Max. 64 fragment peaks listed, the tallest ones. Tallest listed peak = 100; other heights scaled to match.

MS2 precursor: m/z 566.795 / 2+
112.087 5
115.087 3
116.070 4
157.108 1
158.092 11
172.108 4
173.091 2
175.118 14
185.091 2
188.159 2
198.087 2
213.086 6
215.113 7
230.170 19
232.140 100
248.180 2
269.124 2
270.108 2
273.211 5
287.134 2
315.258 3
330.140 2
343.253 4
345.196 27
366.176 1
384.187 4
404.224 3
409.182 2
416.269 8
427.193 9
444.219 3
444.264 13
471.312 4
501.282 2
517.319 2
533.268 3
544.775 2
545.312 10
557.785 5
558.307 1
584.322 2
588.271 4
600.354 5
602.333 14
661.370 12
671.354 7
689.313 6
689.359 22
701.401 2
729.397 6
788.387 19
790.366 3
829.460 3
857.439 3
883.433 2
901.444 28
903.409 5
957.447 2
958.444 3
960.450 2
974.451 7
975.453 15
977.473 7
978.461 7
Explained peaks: 175.118: y1 +R | 232.140: y2 +G | 444.219: y4 +PD | 588.271: y6 +GS | 689.313: y7 +T | 788.387: y8 +V | 345.196: b1 +[+229.1629]-D | 444.264: b2 +V | 545.312: b3 +T | 602.333: b4 +G | 689.359: b5 +S | 901.444: b7 +PD | 157.108: y1-H2O | 158.092: y1-NH3 | 215.113: y2-NH3 | 330.140: y3-NH3 | 427.193: y4-NH3 | 584.322: b4-H2O | 671.354: b5-H2O | 883.433: b7-H2O | 416.269: a2 | 517.319: a3 | 661.370: a5 | 557.785: precursor-H2O²⁺ | 185.091: internal-SP | 213.086: internal-PD | 270.108: internal-PDG | 112.087: Imm-R-NH3 | 230.170: whole tag
Proposed sequence: [+229.1629]-DVTGSPDGR - 99%
Mods: a TMT 6/10/11-plex tag on the N-terminus; Elemental formula: C43[13C]4H78N13[15N]O18; Theoretical neutral mass: 1131.5723 Da; Share of listed intensity explained: 74%; Neutral mass: 1131.575 Da; Order not shown by the fragments: P6-D7

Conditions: Species: Chlamydomonas reinhardtii. The peptides come from proteins digested with trypsin. MS2 fragmentation method: HCD.